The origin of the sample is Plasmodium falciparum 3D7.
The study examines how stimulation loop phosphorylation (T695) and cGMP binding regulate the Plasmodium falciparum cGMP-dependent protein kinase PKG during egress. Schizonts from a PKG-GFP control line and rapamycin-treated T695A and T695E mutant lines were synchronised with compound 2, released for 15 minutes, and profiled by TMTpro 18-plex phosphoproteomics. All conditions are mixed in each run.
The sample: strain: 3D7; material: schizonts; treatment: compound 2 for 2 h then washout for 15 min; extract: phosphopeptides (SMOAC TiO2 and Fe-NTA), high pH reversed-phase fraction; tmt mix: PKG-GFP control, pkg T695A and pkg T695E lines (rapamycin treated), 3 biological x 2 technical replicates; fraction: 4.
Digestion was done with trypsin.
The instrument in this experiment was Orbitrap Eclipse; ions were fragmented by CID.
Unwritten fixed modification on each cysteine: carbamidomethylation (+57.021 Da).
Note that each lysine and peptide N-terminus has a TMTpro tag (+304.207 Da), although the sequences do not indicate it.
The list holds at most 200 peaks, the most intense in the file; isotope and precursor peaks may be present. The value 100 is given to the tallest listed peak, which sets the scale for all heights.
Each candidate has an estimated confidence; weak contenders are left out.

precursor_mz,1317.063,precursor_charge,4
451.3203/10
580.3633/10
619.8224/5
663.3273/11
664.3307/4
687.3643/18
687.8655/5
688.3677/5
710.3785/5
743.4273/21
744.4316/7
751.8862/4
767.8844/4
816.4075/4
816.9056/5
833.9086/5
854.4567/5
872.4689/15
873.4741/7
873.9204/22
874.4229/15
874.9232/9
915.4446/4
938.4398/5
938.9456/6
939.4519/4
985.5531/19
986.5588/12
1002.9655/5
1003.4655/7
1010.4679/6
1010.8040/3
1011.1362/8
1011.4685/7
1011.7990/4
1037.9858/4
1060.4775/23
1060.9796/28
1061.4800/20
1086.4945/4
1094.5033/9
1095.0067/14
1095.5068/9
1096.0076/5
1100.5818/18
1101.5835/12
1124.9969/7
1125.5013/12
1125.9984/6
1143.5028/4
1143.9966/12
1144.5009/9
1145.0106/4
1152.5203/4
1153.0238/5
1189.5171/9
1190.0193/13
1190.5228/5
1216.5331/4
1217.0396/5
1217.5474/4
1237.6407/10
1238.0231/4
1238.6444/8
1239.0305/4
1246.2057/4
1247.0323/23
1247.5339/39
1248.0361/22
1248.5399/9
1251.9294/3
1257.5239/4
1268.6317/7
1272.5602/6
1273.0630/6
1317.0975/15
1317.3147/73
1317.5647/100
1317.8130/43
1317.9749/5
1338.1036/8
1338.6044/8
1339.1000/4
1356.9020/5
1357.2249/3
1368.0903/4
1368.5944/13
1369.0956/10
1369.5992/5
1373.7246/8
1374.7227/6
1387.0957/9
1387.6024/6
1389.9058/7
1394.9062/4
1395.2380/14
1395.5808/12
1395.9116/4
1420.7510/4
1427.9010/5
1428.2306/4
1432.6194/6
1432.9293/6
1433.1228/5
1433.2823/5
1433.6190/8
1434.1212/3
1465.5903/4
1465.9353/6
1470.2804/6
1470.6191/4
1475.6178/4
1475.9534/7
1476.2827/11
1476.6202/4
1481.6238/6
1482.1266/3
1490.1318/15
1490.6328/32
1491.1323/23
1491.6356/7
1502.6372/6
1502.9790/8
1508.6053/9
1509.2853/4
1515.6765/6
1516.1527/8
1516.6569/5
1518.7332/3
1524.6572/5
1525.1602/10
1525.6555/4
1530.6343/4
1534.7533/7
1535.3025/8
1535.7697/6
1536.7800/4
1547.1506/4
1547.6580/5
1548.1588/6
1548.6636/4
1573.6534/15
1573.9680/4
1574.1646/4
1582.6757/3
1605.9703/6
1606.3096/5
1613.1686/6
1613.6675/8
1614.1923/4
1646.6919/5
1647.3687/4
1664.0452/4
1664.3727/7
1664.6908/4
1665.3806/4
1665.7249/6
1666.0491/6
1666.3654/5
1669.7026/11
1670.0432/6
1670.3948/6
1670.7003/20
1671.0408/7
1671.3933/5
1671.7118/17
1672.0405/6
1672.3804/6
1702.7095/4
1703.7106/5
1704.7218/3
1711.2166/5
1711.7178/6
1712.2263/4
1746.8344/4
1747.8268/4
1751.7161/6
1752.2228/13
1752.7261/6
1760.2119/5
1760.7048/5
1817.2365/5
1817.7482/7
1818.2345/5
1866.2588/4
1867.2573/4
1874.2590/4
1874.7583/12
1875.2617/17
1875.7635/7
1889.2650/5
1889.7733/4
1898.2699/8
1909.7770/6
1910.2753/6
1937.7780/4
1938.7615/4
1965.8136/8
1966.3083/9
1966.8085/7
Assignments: y1 (451.32), y2 (580.36), y3 (743.43), y4 (872.47), y5 (985.55), y6 (1100.58), y7 (1237.64), y15(2+) (1144.00), y19(2+) (1387.10), y22(2+) (1573.65), y25(2+) (1760.21), b3 (663.33), b6 (1373.72), b6(2+) (687.36), b7(2+) (751.89), b8(2+) (816.41), b9 (1746.83), b9(2+) (873.92), b10(2+) (938.44), b11(2+) (1002.97), b12(2+) (1060.48), b13(2+) (1125.00), b14(2+) (1189.52), b15(2+) (1247.03), b17(2+) (1368.09), b18(2+) (1432.62), b19(2+) (1490.13), b20(2+) (1547.15), b23(2+) (1751.72), b24(2+) (1817.24), b25(2+) (1874.76), y4-18 (854.46), y9-98(2+) (710.38), y10-98(2+) (767.88), y14-98(2+) (1037.99), y15-98(2+) (1095.01), y16-98(2+) (1152.52), y19-98(2+) (1338.10), y22-98(2+) (1524.66), y24-98(2+) (1646.69), y25-98(2+) (1711.22), b15-18(2+) (1238.02), b19-17(2+) (1481.62), b27-98(2+) (1965.81), b3 iso1 (664.33), b6(2+) iso1 (687.87), b6(2+) iso2 (688.37), y3 iso1 (744.43), b8(2+) iso1 (816.91), y4 iso1 (873.47), b9(2+) iso1 (874.42), b9(2+) iso2 (874.92), b10(2+) iso1 (938.95), b10(2+) iso2 (939.45), y5 iso1 (986.56), b11(2+) iso1 (1003.47), b12(2+) iso1 (1060.98), b12(2+) iso2 (1061.48), y15-98(2+) iso1 (1095.51), y15-98(2+) iso2 (1096.01), y6 iso1 (1101.58), b13(2+) iso1 (1125.50), b13(2+) iso2 (1126.00), y15(2+) iso1 (1144.50), y15(2+) iso2 (1145.01), y16-98(2+) iso1 (1153.02), b14(2+) iso1 (1190.02), b14(2+) iso2 (1190.52), y7 iso1 (1238.64), b15(2+) iso1 (1247.53), b15(2+) iso2 (1248.04), b15(2+) iso3 (1248.54), y19-98(2+) iso1 (1338.60), y19-98(2+) iso2 (1339.10), b6 iso1 (1374.72), y19(2+) iso1 (1387.60), b18(2+) iso1 (1433.12), b18(2+) iso2 (1433.62), b18(2+) iso3 (1434.12), b19-17(2+) iso1 (1482.13), b19(2+) iso1 (1490.63), b19(2+) iso2 (1491.13), b19(2+) iso3 (1491.64), y22-98(2+) iso1 (1525.16), y22-98(2+) iso2 (1525.66), b20(2+) iso1 (1547.66), b20(2+) iso2 (1548.16), b20(2+) iso3 (1548.66), y22(2+) iso1 (1574.16), y25-98(2+) iso1 (1711.72), y25-98(2+) iso2 (1712.23), b9 iso1 (1747.83), b23(2+) iso1 (1752.22), b23(2+) iso2 (1752.73), y25(2+) iso1 (1760.70), b24(2+) iso1 (1817.75), b24(2+) iso2 (1818.23), b25(2+) iso1 (1875.26), b25(2+) iso2 (1875.76), b27-98(2+) iso1 (1966.31), b27-98(2+) iso2 (1966.81)
Peptide: ENDKYDEEDEEDEEDIEEDNMN(deam)YMDS(ph)IHDLEYEK (prob. 0.35); ENDKYDEEDEEDEEDIEEDNMNYMDS(ph)IHDLEYEK at M+1 (prob. 0.30); ENDKYDEEDEEDEEDIEEDN(deam)MNYMDS(ph)IHDLEYEK (prob. 0.25)
The extra dalton could be deamidation or an isotope peak.
Source protein: Plasmodium RESA N-terminal domain-containing protein (PF3D7_0402100, Q8I205)
Taxon: Plasmodium falciparum
Neutral mass: 5264.223 Da